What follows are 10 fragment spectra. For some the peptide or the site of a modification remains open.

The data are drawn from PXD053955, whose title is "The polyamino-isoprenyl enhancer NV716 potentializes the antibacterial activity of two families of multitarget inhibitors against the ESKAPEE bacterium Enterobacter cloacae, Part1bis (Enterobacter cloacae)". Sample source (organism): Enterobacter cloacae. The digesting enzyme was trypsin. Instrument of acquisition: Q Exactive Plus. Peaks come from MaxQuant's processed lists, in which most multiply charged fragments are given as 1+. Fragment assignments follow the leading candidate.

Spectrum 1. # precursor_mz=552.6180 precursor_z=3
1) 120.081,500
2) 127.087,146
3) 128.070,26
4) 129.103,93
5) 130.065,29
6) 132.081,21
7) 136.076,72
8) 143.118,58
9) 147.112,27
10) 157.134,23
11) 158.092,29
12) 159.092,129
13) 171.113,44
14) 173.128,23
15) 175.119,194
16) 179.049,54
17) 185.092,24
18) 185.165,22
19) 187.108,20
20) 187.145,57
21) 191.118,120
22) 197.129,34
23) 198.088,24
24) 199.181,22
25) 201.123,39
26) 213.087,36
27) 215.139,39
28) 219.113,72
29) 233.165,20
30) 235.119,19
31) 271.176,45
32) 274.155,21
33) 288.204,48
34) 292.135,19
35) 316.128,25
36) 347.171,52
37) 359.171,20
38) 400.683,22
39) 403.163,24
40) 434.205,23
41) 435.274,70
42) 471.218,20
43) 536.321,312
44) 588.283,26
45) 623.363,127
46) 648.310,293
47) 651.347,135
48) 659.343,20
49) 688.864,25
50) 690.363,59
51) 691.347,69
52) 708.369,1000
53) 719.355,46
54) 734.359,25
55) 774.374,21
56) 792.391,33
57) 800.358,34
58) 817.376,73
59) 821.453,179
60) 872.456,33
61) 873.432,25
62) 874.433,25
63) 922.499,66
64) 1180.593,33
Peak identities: 175.119 = y1 | 288.204 = y2 | 435.274 = y3 | 536.321 = y4 | 651.347 = y5 | 708.369 = y6 | 821.453 = y7 | 922.499 = y8 | 219.113 = b2 | 347.171 = b3 | 434.205 = b4 | 158.092 = y1-NH3 | 271.176 = y2-NH3 | 690.363 = y6-H2O | 691.347 = y6-NH3 | 588.283 = b5-NH3 | 191.118 = a2 | 143.118 = int. IG-CO | 171.113 = int. IG | 187.145 = int. TI-CO | 197.129 = int. TI-H2O | 215.139 = int. TI | 120.081 = immonium F
Assignment: FAQSK(+43.01)ETIGDTFLR, 0.90
Elemental formula: C73H114N20O24
Protein: 3-deoxy-manno-octulosonate cytidylyltransferase (kdsB, A0A7H8UIM8)
Observed mass: 1654.832 Da

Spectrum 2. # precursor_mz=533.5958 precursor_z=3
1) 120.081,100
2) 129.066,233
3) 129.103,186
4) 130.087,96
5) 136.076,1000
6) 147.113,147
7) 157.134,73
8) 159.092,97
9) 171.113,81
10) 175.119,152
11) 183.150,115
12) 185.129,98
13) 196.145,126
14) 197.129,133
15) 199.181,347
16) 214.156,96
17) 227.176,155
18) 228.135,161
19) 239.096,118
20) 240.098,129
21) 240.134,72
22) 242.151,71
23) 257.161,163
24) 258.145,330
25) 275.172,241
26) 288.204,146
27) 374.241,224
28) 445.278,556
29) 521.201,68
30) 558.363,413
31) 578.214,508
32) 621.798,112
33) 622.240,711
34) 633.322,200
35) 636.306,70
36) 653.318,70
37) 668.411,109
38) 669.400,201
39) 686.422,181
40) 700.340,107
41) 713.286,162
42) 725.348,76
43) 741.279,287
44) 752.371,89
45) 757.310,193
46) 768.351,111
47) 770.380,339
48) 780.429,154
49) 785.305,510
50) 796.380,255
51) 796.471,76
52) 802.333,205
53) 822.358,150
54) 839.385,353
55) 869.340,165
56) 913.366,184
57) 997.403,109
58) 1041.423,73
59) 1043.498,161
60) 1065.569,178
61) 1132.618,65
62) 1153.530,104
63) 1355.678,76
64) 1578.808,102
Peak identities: 147.113 = y1 | 275.172 = y2 | 374.241 = y3 | 445.278 = y4 | 558.363 = y5 | 686.422 = y6 | 228.135 = b2 | 622.240 = b6 | 785.305 = b7 | 913.366 = b8 | 1041.423 = b9 | 129.103 = y1-H2O | 130.087 = y1-NH3 | 257.161 = y2-H2O | 258.145 = y2-NH3 | 669.400 = y6-NH3 | 757.310 = a7 | 157.134 = int. LA-CO | 171.113 = int. AV | 185.129 = int. LA | 214.156 = int. QL-CO | 242.151 = int. QL | 136.076 = immonium Y
Assignment: LNTPDGYQQLAVQK with an aluminium ion in place of three protons (+23.958 Da); the site is not settled, 0.90
Observed mass: 1597.766 Da

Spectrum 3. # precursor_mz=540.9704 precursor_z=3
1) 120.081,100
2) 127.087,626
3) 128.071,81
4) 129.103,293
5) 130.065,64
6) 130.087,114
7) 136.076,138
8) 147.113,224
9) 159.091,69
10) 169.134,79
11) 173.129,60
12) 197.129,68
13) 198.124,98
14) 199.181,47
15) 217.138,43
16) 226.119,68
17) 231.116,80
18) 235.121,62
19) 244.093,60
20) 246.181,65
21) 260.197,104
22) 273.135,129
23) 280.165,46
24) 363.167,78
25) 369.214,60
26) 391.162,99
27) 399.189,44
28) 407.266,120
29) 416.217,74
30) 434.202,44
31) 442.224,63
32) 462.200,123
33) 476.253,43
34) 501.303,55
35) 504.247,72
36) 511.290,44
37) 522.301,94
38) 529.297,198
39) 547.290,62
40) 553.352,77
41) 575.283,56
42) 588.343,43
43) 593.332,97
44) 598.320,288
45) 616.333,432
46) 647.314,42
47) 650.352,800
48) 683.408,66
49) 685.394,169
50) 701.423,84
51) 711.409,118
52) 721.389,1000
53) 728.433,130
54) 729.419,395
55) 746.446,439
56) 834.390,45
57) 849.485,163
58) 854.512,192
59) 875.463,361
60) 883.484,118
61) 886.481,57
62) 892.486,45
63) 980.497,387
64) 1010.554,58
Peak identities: 147.113 = y1 | 260.197 = y2 | 407.266 = y3 | 522.301 = y4 | 593.332 = y5 | 650.352 = y6 | 721.389 = y7 | 892.486 = y8 | 416.217 = b4 | 529.297 = b5 | 616.333 = b6 | 729.419 = b7 | 129.103 = y1-H2O | 130.087 = y1-NH3 | 875.463 = y8-NH3 | 399.189 = b4-NH3 | 511.290 = b5-H2O | 598.320 = b6-H2O | 711.409 = b7-H2O | 883.484 = b8-NH3 | 1010.554 = b10-H2O | 501.303 = a5 | 701.423 = a7 | 244.093 = int. GAD | 391.162 = int. GADF | 120.081 = immonium F
Assignment: KASEISIK(+43.01)AGADFIK, 0.90
Elemental formula: C72H121N19O23
Observed mass: 1619.889 Da

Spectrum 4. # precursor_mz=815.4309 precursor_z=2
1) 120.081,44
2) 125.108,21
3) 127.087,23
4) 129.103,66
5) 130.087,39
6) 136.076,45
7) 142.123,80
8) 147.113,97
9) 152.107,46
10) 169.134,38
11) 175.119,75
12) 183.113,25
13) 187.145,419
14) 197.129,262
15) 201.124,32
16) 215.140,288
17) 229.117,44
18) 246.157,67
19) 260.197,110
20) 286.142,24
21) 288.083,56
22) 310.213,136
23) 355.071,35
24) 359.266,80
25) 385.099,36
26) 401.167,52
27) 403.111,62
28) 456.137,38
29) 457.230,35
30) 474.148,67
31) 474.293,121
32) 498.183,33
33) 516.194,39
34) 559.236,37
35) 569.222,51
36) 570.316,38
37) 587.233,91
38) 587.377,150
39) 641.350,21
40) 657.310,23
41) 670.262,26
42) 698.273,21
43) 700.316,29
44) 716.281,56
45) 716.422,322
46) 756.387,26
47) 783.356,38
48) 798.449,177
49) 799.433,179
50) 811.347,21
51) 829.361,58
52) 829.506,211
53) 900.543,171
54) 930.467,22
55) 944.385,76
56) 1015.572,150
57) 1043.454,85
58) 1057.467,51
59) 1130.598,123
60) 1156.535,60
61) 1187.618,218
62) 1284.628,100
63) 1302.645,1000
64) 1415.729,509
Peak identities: 147.113 = y1 | 260.197 = y2 | 359.266 = y3 | 474.293 = y4 | 587.377 = y5 | 716.422 = y6 | 829.506 = y7 | 900.543 = y8 | 1015.572 = y9 | 1130.598 = y10 | 1187.618 = y11 | 1302.645 = y12 | 1415.729 = y13 | 215.140 = b2 | 129.103 = y1-H2O | 130.087 = y1-NH3 | 1284.628 = y12-H2O | 197.129 = b2-H2O | 310.213 = b3-H2O | 783.356 = b8-H2O | 187.145 = a2 | 201.124 = int. LN(+0.98)-CO | 229.117 = int. LN(+0.98) | 286.142 = int. LN(+0.98)G | 288.083 = int. N(+0.98)GD | 401.167 = int. LN(+0.98)GD | 403.111 = int. N(+0.98)GDD | 457.230 = int. ELDV
Assignment: LTLN(+0.98)GDDAIELDVLK, 0.99
Elemental formula: C71H120N16O27
Observed mass: 1628.847 Da

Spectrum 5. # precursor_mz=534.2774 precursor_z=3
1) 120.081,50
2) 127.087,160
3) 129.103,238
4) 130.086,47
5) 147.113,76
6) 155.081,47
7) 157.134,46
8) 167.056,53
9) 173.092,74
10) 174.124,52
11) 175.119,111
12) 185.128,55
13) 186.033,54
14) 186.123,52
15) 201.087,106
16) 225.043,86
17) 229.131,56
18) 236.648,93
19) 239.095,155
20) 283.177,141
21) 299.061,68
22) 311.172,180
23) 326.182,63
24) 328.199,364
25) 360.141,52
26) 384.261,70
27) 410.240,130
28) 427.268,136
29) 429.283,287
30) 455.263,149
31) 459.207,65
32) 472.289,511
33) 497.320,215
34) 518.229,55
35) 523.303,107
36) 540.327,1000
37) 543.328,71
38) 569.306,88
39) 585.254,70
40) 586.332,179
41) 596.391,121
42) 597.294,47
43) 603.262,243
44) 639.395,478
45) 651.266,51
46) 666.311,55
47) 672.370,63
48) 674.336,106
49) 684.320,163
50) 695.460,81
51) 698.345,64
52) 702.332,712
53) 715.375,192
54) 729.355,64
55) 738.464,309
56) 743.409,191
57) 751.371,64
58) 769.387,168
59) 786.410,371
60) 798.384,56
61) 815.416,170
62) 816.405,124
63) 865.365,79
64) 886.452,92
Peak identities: 147.113 = y1 | 472.289 = y4 | 236.648 = y4++ | 586.332 = y5 | 715.375 = y6 | 786.410 = y7 | 173.092 = b3++ | 603.262 = b5 | 702.332 = b6 | 815.416 = b7 | 886.452 = b8 | 129.103 = y1-H2O | 130.086 = y1-NH3 | 455.263 = y4-NH3 | 569.306 = y5-NH3 | 698.345 = y6-NH3 | 769.387 = y7-NH3 | 585.254 = b5-H2O | 684.320 = b6-H2O | 798.384 = b7-NH3 | 674.336 = a6 | 326.182 = int. PGK(+43.01) | 360.141 = int. TEE | 459.207 = int. TEEV
Assignment: DKTEEVIAENPGK(+43.01)K, 0.90
Elemental formula: C67H113N19O26
Observed mass: 1599.810 Da

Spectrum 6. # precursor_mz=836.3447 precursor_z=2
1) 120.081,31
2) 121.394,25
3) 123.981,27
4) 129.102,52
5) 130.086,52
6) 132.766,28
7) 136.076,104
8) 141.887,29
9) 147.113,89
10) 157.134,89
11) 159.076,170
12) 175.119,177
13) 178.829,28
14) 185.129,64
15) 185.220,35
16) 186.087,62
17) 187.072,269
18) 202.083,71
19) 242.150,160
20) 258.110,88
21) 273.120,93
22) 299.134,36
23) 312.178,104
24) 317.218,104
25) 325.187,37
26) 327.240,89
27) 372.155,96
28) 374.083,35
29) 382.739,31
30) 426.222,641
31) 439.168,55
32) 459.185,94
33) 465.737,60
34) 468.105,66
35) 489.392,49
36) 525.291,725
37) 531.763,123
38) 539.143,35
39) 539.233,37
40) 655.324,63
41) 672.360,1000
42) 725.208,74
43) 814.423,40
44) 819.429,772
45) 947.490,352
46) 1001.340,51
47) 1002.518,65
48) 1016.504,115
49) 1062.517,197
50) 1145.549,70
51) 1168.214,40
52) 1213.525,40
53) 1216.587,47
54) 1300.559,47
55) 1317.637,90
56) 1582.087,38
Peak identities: 175.119 = y1 | 312.178 = y2 | 426.222 = y3 | 525.291 = y4 | 672.360 = y5 | 819.429 = y6 | 947.490 = y7 | 1062.517 = y8 | 531.763 = y8++ | 187.072 = b2 | 258.110 = b3 | 372.155 = b4 | 459.185 = b5 | 725.208 = b7 | 465.737 = y7-NH3++ | 159.076 = a2 | 186.087 = int. AN | 202.083 = int. NS | 273.120 = int. ANS | 468.105 = int. NSC(+47.98)D | 120.081 = immonium F
Assignment: DAANSC(+47.98)DQFFVNHR, 0.90
Elemental formula: C68H98N22O26S
Protein: Small ribosomal subunit protein uS2 (rpsB, A0A176X538)
Observed mass: 1670.675 Da

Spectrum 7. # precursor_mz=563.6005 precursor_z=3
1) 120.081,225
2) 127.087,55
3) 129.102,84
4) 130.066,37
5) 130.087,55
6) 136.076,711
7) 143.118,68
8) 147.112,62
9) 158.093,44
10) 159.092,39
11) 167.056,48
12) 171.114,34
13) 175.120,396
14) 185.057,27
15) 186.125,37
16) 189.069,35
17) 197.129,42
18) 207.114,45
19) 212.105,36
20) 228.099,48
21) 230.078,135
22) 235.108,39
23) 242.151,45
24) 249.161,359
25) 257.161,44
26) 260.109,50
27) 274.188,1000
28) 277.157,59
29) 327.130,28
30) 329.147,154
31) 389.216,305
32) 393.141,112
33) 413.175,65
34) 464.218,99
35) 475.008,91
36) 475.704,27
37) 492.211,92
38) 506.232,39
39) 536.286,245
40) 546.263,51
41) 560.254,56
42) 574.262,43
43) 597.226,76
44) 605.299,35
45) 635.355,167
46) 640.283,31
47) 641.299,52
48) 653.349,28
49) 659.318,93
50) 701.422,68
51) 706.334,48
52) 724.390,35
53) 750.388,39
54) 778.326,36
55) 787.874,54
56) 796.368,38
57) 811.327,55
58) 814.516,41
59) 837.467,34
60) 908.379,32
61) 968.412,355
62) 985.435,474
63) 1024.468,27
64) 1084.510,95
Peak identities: 175.120 = y1 | 274.188 = y2 | 389.216 = y3 | 536.286 = y4 | 635.355 = y5 | 985.435 = y8 | 1084.510 = y9 | 277.157 = b2 | 506.232 = b4 | 605.299 = b5 | 158.093 = y1-NH3 | 257.161 = y2-NH3 | 968.412 = y8-NH3 | 249.161 = a2 | 197.129 = int. VP | 212.105 = int. PN | 230.078 = int. DN | 329.147 = int. DNV | 393.141 = int. YDN | 492.211 = int. YDNV | 597.226 = int. PND(+23.96)VF | 120.081 = immonium F | 136.076 = immonium Y
Assignment: IYDNVVPNDVFDVR + an aluminium ion in place of three protons (+23.958 Da) (site open), 0.90
Protein: Maltoporin (lamB, A0A2J7LM08)
Observed mass: 1687.780 Da

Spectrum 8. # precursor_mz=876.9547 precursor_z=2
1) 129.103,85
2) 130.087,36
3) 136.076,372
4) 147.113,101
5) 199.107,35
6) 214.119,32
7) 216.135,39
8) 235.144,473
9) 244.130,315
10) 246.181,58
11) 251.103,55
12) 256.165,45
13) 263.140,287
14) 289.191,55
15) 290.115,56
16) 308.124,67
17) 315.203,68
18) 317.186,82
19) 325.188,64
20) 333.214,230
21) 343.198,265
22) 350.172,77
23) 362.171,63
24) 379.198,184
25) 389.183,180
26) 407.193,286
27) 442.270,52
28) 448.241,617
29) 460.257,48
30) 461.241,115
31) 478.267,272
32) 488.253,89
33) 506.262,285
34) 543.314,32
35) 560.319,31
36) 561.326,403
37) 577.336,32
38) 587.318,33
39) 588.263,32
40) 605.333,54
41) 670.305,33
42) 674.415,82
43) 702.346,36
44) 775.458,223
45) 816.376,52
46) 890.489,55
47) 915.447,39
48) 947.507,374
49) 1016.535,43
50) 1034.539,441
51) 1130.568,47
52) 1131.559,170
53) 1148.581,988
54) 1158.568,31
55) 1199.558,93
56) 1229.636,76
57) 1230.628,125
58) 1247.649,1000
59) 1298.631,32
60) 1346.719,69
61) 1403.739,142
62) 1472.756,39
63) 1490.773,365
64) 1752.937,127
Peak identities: 147.113 = y1 | 246.181 = y2 | 333.214 = y3 | 448.241 = y4 | 561.326 = y5 | 674.415 = y6 | 775.458 = y7 | 890.489 = y8 | 947.507 = y9 | 1034.539 = y10 | 1148.581 = y11 | 1247.649 = y12 | 1346.719 = y13 | 1403.739 = y14 | 1490.773 = y15 | 263.140 = b2 | 350.172 = b3 | 407.193 = b4 | 506.262 = b5 | 605.333 = b6 | 129.103 = y1-H2O | 130.087 = y1-NH3 | 315.203 = y3-H2O | 543.314 = y5-H2O | 1016.535 = y10-H2O | 1130.568 = y11-H2O | 1131.559 = y11-NH3 | 1229.636 = y12-H2O | 1230.628 = y12-NH3 | 1472.756 = y15-H2O | 389.183 = b4-H2O | 488.253 = b5-H2O | 587.318 = b6-H2O | 702.346 = b7-NH3 | 235.144 = a2 | 379.198 = a4 | 478.267 = a5 | 577.336 = a6 | 214.119 = int. VN | 244.130 = int. SGV | 251.103 = int. YS | 256.165 = int. GVV | 290.115 = int. YSG-H2O | 308.124 = int. YSG | 343.198 = int. SGVV | 136.076 = immonium Y
Assignment: VYSGVVNSGDTILN(+0.98)SVK, 0.99
Elemental formula: C76H125N19O28
Observed mass: 1751.895 Da

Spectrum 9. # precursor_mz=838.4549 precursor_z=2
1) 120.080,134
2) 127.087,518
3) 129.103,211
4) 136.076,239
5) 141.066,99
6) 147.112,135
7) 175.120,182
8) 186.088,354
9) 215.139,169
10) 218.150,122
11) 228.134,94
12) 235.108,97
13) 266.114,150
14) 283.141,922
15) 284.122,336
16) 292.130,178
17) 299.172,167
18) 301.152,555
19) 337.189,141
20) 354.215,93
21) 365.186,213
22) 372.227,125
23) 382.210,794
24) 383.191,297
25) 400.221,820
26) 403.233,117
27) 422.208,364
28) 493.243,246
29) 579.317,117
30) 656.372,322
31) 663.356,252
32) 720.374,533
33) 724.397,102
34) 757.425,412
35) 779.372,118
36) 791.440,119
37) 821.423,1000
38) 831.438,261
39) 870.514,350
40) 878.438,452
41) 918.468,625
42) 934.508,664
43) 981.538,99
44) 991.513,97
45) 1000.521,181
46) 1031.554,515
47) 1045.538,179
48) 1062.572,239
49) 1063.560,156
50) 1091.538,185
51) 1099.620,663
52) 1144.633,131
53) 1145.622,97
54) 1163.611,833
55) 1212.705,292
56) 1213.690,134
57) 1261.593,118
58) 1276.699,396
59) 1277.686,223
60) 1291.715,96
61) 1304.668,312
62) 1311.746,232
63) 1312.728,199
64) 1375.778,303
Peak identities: 147.112 = y1 | 218.150 = y2 | 365.186 = y3 | 422.208 = y4 | 493.243 = y5 | 663.356 = y7 | 720.374 = y8 | 821.423 = y9 | 934.508 = y10 | 1062.572 = y11 | 1163.611 = y12 | 1276.699 = y13 | 1375.778 = y14 | 301.152 = b2 | 400.221 = b3 | 1311.746 = b13 | 656.372 = b13++ | 129.103 = y1-H2O | 757.425 = y9-CH4SO | 870.514 = y10-CH4SO | 1045.538 = y11-NH3 | 1099.620 = y12-CH4SO | 1145.622 = y12-H2O | 1212.705 = y13-CH4SO | 283.141 = b2-H2O | 284.122 = b2-NH3 | 382.210 = b3-H2O | 383.191 = b3-NH3 | 724.397 = b6-H2O | 372.227 = a3 | 215.139 = int. IT | 228.134 = int. GGL | 299.172 = int. GGLA
Assignment: EK(+43.01)VITQLTGGLAGM(+15.99)AK, 0.85; alternatively something else, 0.15
Elemental formula: C71H126N20O24S
Observed mass: 1674.895 Da

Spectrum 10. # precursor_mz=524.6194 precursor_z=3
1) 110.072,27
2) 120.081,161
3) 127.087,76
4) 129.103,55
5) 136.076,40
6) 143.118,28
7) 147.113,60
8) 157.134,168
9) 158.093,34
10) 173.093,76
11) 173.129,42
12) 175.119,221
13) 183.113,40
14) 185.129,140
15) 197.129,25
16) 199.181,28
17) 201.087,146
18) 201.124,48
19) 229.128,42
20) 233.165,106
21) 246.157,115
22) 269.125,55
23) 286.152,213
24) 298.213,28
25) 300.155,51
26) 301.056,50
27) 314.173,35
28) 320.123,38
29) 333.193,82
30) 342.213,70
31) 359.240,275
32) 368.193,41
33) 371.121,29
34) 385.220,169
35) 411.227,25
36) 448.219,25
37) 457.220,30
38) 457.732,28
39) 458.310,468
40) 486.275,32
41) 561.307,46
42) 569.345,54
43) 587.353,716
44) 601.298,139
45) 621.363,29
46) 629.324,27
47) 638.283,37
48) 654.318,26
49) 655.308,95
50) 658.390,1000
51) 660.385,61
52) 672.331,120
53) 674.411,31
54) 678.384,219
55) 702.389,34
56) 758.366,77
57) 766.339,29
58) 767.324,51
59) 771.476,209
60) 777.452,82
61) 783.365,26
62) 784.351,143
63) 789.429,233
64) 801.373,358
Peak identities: 175.119 = y1 | 246.157 = y2 | 359.240 = y3 | 458.310 = y4 | 587.353 = y5 | 658.390 = y6 | 771.476 = y7 | 286.152 = b2 | 385.220 = b3 | 486.275 = b4 | 601.298 = b5 | 672.331 = b6 | 801.373 = b7 | 457.732 = b8++ | 158.093 = y1-NH3 | 229.128 = y2-NH3 | 342.213 = y3-NH3 | 569.345 = y5-H2O | 269.125 = b2-NH3 | 368.193 = b3-NH3 | 654.318 = b6-H2O | 655.308 = b6-NH3 | 783.365 = b7-H2O | 784.351 = b7-NH3 | 157.134 = int. IA-CO | 173.093 = int. AE-CO | 173.129 = int. VT-CO | 183.113 = int. VT-H2O | 185.129 = int. IA | 201.087 = int. AE | 201.124 = int. VT | 300.155 = int. AEV | 314.173 = int. AEI
Assignment: (+43.01)-NKVTDAEIAEVLAR, 0.75; alternatively NK(+43.01)VTDAEIAEVLAR, 0.10
Protein: Chaperone protein ClpB (clpB, A0A7H8UE04)
Observed mass: 1570.836 Da